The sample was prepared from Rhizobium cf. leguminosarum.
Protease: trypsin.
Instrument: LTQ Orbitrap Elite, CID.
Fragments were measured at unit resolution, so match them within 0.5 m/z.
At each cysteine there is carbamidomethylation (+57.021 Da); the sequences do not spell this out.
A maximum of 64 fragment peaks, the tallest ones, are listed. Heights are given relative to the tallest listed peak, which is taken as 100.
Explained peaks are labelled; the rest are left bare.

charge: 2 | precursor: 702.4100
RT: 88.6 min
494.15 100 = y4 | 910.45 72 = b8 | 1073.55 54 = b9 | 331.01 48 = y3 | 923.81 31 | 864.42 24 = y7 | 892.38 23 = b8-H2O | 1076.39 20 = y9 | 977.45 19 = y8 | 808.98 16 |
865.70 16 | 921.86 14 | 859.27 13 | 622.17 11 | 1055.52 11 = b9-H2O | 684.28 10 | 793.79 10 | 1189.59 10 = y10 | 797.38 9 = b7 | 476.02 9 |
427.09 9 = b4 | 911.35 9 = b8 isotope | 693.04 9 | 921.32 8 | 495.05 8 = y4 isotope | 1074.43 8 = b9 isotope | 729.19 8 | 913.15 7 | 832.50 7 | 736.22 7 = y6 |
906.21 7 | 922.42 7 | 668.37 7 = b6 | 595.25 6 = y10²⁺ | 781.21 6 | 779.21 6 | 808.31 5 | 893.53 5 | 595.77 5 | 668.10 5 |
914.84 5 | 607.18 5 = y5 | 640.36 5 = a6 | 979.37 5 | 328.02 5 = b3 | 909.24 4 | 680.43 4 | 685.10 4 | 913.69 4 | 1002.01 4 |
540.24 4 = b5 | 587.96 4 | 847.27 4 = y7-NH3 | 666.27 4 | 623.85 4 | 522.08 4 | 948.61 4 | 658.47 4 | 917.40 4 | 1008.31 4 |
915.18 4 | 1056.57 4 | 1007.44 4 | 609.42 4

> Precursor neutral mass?
1402.805 Da, from (m/z − 1.00728) × 2.

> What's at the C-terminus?
K, lysine.

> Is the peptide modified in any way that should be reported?
Modifications to report: none.

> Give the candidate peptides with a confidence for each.
TLLVLQELYPSK [99%]